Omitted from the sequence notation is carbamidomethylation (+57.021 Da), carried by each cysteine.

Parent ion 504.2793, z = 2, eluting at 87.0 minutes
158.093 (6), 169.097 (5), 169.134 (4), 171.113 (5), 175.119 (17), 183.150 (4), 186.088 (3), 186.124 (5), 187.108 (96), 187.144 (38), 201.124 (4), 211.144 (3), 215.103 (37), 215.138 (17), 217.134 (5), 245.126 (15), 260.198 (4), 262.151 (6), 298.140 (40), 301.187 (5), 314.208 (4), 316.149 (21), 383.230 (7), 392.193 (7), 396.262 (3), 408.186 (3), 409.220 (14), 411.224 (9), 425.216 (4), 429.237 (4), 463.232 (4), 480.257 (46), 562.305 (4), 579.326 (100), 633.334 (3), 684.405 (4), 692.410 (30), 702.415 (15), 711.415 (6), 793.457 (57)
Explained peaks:
158.093	y1-NH3
171.113	internal-VA
175.119	y1
187.108	a2
187.144	internal-TI-CO
201.124	internal-VT
215.103	b2
215.138	internal-TI
245.126	y2-NH3
262.151	y2
298.140	b3-H2O
314.208	internal-VTI
316.149	b3
392.193	y3-NH3
409.220	y3
411.224	b4-H2O
429.237	b4
463.232	y4-NH3
480.257	y4
562.305	y5-NH3
579.326	y5
692.410	y6
793.457	y7
Rank 1: DVTIVAFSR
ID confidence: 99%
Modified residues: none | Calculated mass: 1006.5447 Da | Error: -0.7 ppm | Backbone bonds with an ion: 7 of 8 | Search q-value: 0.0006 | Stretches of unproven order: D1-V2

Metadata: The digest was prepared with trypsin. Mass spectrometer used: Q Exactive.